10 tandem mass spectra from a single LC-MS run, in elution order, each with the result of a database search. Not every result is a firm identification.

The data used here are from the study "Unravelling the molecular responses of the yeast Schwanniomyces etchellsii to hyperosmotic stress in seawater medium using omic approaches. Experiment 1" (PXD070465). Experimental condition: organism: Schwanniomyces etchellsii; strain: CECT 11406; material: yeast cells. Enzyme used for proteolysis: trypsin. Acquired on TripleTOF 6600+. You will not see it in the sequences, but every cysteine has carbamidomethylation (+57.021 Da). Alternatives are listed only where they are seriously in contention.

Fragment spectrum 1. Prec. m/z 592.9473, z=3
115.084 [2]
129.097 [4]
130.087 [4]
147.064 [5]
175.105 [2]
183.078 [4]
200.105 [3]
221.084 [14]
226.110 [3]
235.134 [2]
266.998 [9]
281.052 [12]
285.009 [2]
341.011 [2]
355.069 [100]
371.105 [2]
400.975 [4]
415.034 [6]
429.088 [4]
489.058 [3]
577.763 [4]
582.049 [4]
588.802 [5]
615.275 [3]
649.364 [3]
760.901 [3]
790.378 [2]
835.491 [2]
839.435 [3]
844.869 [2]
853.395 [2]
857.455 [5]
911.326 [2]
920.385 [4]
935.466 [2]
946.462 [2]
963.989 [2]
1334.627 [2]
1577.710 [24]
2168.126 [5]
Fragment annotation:
1577.71: y14
857.46: b8
130.09: y1-NH3
183.08: b2-NH3
920.39: y8
200.11: b2
615.28: y5
839.44: b8-H2O
844.87: y15-NH3 2+
853.40: y15 2+
Assignment: AQALRDTTMSSYMSSK
Confidence: good

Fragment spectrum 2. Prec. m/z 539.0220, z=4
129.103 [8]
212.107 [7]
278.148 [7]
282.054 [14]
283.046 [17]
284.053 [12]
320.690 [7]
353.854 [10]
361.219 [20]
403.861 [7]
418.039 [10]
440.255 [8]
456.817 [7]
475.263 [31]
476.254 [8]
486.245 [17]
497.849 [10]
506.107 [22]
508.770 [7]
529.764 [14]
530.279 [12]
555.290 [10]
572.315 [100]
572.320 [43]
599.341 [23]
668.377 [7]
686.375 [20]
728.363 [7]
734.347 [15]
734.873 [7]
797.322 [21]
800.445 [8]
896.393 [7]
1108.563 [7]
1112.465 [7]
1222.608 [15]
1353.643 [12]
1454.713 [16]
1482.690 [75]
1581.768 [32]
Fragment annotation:
572.32: y5
1482.69: b13
1581.77: b14
475.26: y4
599.34: b5
686.38: b6
361.22: y3
1222.61: b11
1353.64: b12
555.29: y5-NH3
278.15: y5-NH3 2+
1108.56: b10
Assignment: KLEDLSPSTHNMEVPNVSR
Confidence: firm

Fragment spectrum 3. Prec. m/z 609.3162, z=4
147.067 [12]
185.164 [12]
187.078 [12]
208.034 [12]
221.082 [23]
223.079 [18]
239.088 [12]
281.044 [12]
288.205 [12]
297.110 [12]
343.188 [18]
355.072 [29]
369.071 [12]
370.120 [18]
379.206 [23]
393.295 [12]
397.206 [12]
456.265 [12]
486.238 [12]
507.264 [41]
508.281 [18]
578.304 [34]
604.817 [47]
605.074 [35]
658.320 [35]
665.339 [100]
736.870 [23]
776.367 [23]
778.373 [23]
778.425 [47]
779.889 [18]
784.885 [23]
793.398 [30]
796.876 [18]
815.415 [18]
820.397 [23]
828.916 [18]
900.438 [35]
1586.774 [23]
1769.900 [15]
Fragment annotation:
665.34: y6
604.82: precursor-H2O 4+
778.43: y7
507.26: y4
900.44: b8
658.32: b6
578.30: y5
793.40: b14 2+
379.21: y3
784.89: b14-NH3 2+
820.40: b15-NH3 2+
828.92: b15 2+
1769.90: b16
456.27: b4
Assignment: GERLDSIENKTDNLAISAQGFR
Confidence: good

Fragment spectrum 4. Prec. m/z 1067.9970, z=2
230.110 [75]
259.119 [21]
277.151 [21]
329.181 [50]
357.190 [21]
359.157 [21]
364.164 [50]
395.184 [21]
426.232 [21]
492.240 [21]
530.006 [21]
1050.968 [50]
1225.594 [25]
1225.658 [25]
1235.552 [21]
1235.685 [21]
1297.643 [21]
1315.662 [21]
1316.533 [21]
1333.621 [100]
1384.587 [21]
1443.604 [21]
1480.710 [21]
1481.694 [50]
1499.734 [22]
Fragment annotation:
1333.62: y13
230.11: b2
329.18: b3
364.16: y3
492.24: b4
1384.59: b12-NH3
1480.71: y14
Assignment: TQVYYFQGGNNELGTVCGK
Confidence: good

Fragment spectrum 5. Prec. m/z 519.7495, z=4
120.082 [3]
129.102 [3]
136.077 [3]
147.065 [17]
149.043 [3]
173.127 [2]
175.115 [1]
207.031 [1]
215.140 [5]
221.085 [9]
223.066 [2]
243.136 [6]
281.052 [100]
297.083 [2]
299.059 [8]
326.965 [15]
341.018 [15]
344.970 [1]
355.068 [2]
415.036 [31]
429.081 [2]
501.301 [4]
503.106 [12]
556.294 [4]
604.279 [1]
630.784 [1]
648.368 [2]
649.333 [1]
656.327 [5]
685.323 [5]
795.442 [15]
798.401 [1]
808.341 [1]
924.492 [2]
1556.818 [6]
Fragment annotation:
685.32: y5
556.29: y4
120.08: imm. F
136.08: imm. Y
604.28: b12 2+
630.78: b13-H2O 2+
798.40: y6
Assignment: GSYVGNRADSAEAIEFFSR
Confidence: tentative

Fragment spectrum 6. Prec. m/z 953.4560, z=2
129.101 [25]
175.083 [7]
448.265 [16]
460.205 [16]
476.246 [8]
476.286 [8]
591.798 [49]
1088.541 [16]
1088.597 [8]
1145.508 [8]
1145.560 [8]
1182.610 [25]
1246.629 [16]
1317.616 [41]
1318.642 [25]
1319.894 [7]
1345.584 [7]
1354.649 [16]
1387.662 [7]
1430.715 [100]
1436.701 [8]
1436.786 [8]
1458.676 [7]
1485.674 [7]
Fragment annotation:
1430.72: y13
1317.62: y12
1088.54: y9
1145.56: y10
1345.58: b13
1458.68: b14
Assignment: GMISSLGDGSNYYLTTAR
Confidence: good

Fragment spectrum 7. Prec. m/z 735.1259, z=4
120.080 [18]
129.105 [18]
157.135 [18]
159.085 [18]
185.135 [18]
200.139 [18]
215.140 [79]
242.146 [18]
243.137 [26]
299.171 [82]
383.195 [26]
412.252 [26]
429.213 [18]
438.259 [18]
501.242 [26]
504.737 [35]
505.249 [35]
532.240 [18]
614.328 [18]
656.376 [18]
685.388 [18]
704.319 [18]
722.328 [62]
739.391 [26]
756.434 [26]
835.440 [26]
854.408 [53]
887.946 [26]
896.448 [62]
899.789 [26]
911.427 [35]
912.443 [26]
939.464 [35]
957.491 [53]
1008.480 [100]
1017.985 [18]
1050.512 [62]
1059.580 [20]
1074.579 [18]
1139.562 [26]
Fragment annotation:
1008.48: y10
299.17: ALN internal
215.14: a2
854.41: y8
504.74: y10 2+
911.43: y9
243.14: b2
383.20: b4-H2O
739.39: y7
756.43: b7
120.08: imm. F
429.21: WEL internal
685.39: b13-H2O 2+
1017.99: y19 2+
Assignment: LESALNKFLGEGKWELNPGDGAFYGPK
Confidence: good

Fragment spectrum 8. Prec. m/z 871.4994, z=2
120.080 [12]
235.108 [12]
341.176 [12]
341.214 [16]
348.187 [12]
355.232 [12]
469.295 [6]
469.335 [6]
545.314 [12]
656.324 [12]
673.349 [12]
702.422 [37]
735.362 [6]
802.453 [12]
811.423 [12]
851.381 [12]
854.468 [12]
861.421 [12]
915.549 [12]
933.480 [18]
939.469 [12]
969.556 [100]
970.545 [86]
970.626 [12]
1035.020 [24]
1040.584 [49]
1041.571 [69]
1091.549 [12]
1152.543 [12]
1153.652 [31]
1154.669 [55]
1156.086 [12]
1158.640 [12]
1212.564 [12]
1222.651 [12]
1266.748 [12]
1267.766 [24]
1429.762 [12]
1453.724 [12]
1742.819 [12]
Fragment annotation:
969.56: y11
1040.58: y12
702.42: b6
1153.65: y13
235.11: b2
348.19: b3
355.23: LQL internal
854.47: y10-H2O
1266.75: y14
Assignment: YALQLLAPAGVLASAAGR
Confidence: good

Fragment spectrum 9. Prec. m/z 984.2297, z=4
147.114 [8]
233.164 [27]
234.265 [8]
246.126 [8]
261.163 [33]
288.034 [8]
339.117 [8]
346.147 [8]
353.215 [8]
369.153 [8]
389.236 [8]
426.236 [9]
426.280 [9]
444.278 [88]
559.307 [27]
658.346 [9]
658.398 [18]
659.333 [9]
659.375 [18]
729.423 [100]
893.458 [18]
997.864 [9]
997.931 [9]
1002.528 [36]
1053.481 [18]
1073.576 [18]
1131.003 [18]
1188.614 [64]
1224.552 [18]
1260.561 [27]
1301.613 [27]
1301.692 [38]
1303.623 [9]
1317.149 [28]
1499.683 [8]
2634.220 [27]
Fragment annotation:
729.42: y7
444.28: y4
1188.61: y11
1301.69: y12
1002.53: y9
261.16: b2
233.16: a2
559.31: y5
1260.56: b23 2+
893.46: b8-H2O
1073.58: y10
426.28: y4-H2O
147.11: y1
Assignment: FLFTSESVGEGHPDKICDQVSDAILDACLAVDPLSK
Confidence: good

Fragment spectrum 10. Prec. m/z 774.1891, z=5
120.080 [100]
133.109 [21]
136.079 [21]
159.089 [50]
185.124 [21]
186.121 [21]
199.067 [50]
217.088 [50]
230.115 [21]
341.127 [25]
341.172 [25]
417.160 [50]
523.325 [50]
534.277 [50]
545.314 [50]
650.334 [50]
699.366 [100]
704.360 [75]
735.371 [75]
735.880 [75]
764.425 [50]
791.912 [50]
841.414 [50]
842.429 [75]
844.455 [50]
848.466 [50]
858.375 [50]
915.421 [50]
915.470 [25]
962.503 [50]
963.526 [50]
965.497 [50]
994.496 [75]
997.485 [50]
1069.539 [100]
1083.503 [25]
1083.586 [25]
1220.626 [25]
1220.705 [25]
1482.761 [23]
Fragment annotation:
699.37: y12 2+
704.36: y6
159.09: imm. W
417.16: ADTE internal
523.33: b5
841.41: y7
962.50: y17 2+
997.49: b9
185.12: b2
Assignment: LAPQIWCAGAGTAADTEMVTQLIASNLELHSLSQNR
Confidence: tentative